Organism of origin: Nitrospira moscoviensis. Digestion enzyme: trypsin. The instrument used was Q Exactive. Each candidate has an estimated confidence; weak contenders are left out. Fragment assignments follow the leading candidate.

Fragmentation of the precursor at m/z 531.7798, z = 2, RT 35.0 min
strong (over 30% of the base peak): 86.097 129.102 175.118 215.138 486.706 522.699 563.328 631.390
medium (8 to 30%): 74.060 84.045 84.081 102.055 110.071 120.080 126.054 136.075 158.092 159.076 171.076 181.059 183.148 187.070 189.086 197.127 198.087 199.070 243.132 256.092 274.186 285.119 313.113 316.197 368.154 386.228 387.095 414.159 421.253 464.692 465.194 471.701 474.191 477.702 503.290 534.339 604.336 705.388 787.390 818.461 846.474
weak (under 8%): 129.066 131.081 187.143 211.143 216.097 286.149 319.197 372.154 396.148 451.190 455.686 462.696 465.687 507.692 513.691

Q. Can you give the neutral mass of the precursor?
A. 1061.545 Da = 2 × (m/z − 1.00728).

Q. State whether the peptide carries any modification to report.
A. No, there is none to report.

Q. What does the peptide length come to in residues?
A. A total of 10 residues.

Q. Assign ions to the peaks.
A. 86.097 is imm(L/I); 631.390 is y5; 175.118 is y1; 421.253 is y3; 316.197 is y5(2+); 102.055 is a1; 120.080 is imm(F); 189.086 is a2; 846.474 is y8; 534.339 is y4; 84.045 is imm(E-H2O); 199.070 is b2-H2O; 74.060 is imm(T); 414.159 is b5-H2O; 386.228 is y7-H2O(2+); 158.092 is y1-NH3; 256.092 is b3-H2O; 313.113 is b4-H2O; 198.087 is int. GGT-H2O; 274.186 is y2; 216.097 is int. GGT

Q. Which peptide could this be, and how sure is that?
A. {"ESGGTPIFVR": "very high"}

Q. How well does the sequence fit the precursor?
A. Calc. m/z 531.7826, error -5.2 ppm.

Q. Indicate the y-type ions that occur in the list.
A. y1, y2, y3, y4, y5 and y8.

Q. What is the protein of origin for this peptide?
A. Cation efflux system protein CzcA (czcA, A0A0K2GHG2), residues 258 to 267.